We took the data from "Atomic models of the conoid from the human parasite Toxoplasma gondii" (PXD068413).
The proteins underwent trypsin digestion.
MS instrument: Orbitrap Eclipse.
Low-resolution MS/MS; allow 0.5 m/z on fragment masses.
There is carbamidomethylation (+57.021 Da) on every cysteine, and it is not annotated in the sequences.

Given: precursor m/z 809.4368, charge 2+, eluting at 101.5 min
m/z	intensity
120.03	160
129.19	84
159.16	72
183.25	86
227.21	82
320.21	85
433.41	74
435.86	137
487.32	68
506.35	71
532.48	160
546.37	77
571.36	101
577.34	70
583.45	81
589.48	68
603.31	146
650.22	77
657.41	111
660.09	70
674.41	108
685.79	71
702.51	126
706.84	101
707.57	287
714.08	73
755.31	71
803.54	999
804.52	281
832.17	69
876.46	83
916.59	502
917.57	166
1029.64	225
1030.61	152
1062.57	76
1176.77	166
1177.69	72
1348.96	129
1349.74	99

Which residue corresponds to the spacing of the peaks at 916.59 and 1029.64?
Peak-to-peak difference 113.05; matches leucine or isoleucine (L/I), residue mass 113.08.

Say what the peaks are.
120.03 imm(F) | 506.35 y4 | 571.36 b6-H2O | 577.34 y5 | 589.48 b6 | 702.51 b7 | 803.54 y7 | 804.52 y7 M+1 | 916.59 y8 | 917.57 y8 M+1 | 1029.64 y9 | 1030.61 y9 M+1 | 1176.77 y10 | 1177.69 y10 M+1 | 1348.96 y12

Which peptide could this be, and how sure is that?
LGVGDFLLPEASPFR
Confidence: 99%

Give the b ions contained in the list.
b6 and b7.

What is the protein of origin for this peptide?
Cap-specific mRNA (nucleoside-2'-O-)-methyltransferase 2 (TGME49_278500, S8GAI8), residues 1321 to 1335.

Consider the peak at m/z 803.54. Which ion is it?
That's y7 at m/z 803.54, in other words the last 7 residues (PEASPFR), charge 1+.

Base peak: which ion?
The ion at m/z 803.54 is y7, corresponding to the last 7 residues (PEASPFR), charge 1+.